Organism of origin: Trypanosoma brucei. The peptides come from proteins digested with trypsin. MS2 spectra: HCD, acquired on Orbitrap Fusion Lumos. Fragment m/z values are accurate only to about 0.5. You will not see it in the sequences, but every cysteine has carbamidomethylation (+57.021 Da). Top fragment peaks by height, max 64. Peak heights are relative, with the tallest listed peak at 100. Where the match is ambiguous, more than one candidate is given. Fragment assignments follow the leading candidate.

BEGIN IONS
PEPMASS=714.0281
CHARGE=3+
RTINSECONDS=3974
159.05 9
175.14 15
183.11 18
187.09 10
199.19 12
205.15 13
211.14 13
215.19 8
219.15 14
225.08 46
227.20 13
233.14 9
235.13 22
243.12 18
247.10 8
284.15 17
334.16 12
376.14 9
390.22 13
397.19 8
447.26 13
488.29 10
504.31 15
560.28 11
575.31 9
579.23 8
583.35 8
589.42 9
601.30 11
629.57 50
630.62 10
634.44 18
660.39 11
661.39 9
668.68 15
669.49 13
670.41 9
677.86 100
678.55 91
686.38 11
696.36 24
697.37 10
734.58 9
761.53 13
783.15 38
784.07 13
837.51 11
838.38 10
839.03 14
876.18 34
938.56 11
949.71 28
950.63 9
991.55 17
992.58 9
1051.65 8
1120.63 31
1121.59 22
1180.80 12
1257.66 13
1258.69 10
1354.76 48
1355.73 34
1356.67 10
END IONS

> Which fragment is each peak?
175.14 is y1 +R, 488.29 is y4 +SLI, 589.42 is y5 +T, 660.39 is y6 +A, 761.53 is y7 +T, 991.55 is y9 +DD, 1120.63 is y10 +E, 1257.66 is y11 +H, 629.57 is y11^2, 1354.76 is y12 +P, 677.86 is y12^2, 734.58 is y13^2 +L, 783.15 is y14^2 +P, 876.18 is y16^2 +GE, 949.71 is y17^2 +F, 243.12 is b2 +(+42.01)-SI, 390.22 is b3 +F, 447.26 is b4 +G, 575.31 is b10^2, 225.08 is b2-H2O, 215.19 is a2, 992.58 is y9 M+1, 1121.59 is y10 M+1, 1258.69 is y11 M+1, 1355.73 is y12 M+1

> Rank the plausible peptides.
(+42.01)-SIFGEPLPHEDDTATSLIR
ID confidence: 99%